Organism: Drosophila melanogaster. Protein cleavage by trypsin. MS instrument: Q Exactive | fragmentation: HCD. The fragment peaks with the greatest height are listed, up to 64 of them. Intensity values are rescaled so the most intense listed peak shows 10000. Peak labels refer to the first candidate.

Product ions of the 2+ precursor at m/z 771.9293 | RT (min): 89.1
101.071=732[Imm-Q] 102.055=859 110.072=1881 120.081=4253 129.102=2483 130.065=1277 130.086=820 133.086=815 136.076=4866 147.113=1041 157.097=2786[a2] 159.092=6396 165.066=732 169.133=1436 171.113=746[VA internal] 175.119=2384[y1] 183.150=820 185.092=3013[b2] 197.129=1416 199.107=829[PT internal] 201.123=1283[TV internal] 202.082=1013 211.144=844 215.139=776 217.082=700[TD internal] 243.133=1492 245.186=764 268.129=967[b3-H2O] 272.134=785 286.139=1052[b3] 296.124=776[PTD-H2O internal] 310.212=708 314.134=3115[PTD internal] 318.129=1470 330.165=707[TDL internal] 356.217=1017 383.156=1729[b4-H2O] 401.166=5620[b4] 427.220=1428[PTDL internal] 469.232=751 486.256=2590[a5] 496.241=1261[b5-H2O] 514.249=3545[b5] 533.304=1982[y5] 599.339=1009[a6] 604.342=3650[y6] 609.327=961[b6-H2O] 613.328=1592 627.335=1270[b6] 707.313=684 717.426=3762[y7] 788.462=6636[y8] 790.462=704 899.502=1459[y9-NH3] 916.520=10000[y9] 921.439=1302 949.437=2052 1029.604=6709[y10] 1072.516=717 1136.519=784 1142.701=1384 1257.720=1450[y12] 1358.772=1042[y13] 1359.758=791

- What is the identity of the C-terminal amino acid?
  Arginine [R].

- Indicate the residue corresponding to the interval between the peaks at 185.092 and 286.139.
  Delta = 101.047; match: threonine (T) (residue mass 101.048).

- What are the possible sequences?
  SPTDLLQALASTVAR 0.99

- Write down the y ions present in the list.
  y1, y5, y6, y7, y8, y9, y10, y12 and y13.

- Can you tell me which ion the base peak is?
  The m/z 916.520 peak is y9, meaning the last 9 residues (QALASTVAR), charge 1+.

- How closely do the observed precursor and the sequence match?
  We calculate m/z 771.9279, so the error is +1.8 ppm.